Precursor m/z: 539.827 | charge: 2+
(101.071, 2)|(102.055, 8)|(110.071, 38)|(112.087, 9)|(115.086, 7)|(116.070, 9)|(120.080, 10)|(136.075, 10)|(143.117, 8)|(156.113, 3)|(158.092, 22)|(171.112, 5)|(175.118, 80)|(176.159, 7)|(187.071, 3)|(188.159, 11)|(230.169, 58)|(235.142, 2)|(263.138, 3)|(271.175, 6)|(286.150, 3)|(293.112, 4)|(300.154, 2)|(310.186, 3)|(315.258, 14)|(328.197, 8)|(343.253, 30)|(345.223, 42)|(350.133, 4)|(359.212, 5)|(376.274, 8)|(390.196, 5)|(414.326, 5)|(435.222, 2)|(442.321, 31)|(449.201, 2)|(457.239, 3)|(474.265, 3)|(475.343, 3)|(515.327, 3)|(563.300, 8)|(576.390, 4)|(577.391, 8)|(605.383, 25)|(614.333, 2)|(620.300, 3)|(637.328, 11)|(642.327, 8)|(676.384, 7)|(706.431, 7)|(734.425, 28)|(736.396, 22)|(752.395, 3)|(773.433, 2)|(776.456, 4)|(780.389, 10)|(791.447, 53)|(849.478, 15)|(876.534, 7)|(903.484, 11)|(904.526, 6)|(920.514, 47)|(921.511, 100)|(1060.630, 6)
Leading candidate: (tmt)-LVYEGIR
Match confidence: firm, 99%
PTMs: a TMT 6/10/11-plex tag on the N-terminus | Chemical formula: C47[13C]4H84N11[15N]O13 | Calculated monoisotopic mass: 1077.6385 Da | Bonds covered: 6 of 6 | Neutral mass: 1077.639 Da | Order taken from the database: none
Peaks accounted for: [(102.06, "imm. E"), (112.09, "imm. R-NH3"), (136.08, "imm. Y"), (143.12, "int GI-CO"), (158.09, "y1-NH3"), (171.11, "int GI"), (175.12, "y1"), (187.07, "int EG"), (230.17, "intact tag"), (235.14, "int VY-CO"), (263.14, "int VY"), (271.18, "y2-NH3"), (293.11, "int YE"), (300.15, "int EGI"), (315.26, "a1"), (328.20, "y3-NH3"), (343.25, "b1"), (345.22, "y3"), (350.13, "int YEG"), (414.33, "a2"), (442.32, "b2"), (449.20, "int VYEG"), (457.24, "y4-NH3"), (474.27, "y4"), (577.39, "a3"), (605.38, "b3"), (620.30, "y5-NH3"), (637.33, "y5"), (706.43, "a4"), (734.43, "b4"), (736.40, "y6"), (773.43, "b5-H2O"), (791.45, "b5"), (876.53, "a6"), (904.53, "b6")]

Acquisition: The sample under study is from Nematostella vectensis. The digest was prepared with trypsin. The spectra were recorded on Q Exactive.